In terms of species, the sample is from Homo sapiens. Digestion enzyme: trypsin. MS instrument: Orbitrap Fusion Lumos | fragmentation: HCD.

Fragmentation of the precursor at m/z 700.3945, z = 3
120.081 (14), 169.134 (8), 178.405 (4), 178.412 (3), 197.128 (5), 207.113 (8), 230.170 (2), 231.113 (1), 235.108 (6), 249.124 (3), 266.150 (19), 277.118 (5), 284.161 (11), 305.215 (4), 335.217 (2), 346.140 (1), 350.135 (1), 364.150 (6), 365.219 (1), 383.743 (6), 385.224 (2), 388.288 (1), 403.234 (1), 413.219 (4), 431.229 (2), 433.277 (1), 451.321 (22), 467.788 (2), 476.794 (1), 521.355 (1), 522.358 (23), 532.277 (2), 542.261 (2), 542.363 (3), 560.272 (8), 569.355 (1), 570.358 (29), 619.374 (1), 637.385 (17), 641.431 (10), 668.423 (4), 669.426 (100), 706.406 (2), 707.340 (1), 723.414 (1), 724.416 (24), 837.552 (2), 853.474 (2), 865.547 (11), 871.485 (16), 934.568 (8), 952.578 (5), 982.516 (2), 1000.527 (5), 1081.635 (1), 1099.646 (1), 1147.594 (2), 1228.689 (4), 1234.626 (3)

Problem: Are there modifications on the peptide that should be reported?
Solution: Yes. Modification entry: a TMTpro tag on the N-terminus and a TMTpro tag on K14.

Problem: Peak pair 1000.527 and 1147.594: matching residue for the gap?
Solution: Gap of 147.067 observed, consistent with residue mass 147.068 for phenylalanine (F).

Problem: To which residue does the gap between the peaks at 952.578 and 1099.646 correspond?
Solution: Measured gap 147.068 versus residue mass 147.068: a match to phenylalanine (F).

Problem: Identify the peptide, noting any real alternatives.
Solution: (tmtpro)-PPAVPVSFEFSDAK(tmtpro) (near certain, 99%)

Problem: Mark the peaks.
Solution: b4+ (669.426) | b3+ (570.358) | y4+ (724.416) | y2+ (522.358) | y1+ (451.321) | internal PVS-H2O (266.150) | y3+ (637.385) | y5+ (871.485) | immonium F (120.081) | b6+ (865.547) | internal PVS (284.161) | a4+ (641.431) | internal VP-CO (169.134) | internal SF-CO (207.113) | internal PVSFE (560.272) | b7-H2O+ (934.568) | internal SF (235.108) | internal SFE (364.150) | y6+ (1000.527) | internal VP (197.128) | internal FE (277.118) | b7+ (952.578) | b9+ (1228.689) | cleaved tag (305.215) | internal FE-CO (249.124) | y8+ (1234.626) | a3+ (542.363) | y4-H2O+ (706.406) | y5-H2O+ (853.474) | y6-H2O+ (982.516) | y7+ (1147.594) | internal PVSF (431.229) | a6+ (837.552) | b8+ (1099.646) | internal PAVP (365.219) | internal SFE-H2O (346.140) | b8-H2O+ (1081.635) | internal FSD (350.135) | y3-H2O+ (619.374) | internal PVSFEF (707.340)

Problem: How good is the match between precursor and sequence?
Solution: +1.0 ppm, based on a calculated m/z of 700.3938.

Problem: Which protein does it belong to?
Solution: Microtubule-associated protein 1B (MAP1B, P46821), residues 1356 to 1369.

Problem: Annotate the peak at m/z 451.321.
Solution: Peak at m/z 451.321, assigned y1+: the last residue (K), charge 1+.